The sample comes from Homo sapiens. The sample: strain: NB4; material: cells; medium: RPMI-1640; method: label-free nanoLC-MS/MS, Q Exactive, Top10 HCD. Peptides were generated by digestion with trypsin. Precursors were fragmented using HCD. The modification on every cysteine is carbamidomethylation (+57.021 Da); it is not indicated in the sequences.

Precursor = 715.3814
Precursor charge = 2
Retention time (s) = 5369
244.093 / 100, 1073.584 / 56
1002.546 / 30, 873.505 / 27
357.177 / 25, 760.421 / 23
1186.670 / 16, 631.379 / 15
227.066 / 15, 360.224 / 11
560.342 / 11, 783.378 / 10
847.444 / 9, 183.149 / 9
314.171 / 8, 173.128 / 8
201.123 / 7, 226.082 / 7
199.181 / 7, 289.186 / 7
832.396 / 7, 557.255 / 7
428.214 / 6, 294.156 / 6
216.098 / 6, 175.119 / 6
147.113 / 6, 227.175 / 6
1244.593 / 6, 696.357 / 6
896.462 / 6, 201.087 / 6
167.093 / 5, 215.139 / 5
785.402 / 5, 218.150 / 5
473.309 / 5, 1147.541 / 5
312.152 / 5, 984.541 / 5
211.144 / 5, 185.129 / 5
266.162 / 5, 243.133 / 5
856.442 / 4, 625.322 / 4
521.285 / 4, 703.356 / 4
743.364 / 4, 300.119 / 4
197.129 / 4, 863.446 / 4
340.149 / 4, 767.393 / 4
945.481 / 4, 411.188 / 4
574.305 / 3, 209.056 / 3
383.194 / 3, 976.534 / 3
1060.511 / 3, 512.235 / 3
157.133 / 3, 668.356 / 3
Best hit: DQIAQ[Deamidated]LEASLAAAK
Probability: 0.99
Modifications: deamidation on Q5; Calculated monoisotopic mass: 1428.7460 Da; Mass error: +1.6 ppm; Protein: Lamin-B1 (LMNB1, P20700); Location: 168-181
Fragment assignments: 147.11 (y1) | 157.13 (int(IA-CO)) | 185.13 (int(IA)) | 201.09 (int(AQ[Deamidated])) | 201.12 (y2-NH3) | 215.14 (int(Q[Deamidated]L-CO)) | 216.10 (a2) | 218.15 (y2) | 226.08 (b2-H2O) | 227.07 (b2-NH3) | 243.13 (int(Q[Deamidated]L)) | 244.09 (b2) | 289.19 (y3) | 314.17 (int(IAQ[Deamidated])) | 340.15 (b3-NH3) | 357.18 (b3) | 360.22 (y4) | 411.19 (b4-NH3) | 428.21 (b4) | 473.31 (y5) | 557.26 (b5) | 560.34 (y6) | 631.38 (y7) | 760.42 (y8) | 873.51 (y9) | 984.54 (y10-H2O) | 1002.55 (y10) | 1073.58 (y11) | 1186.67 (y12)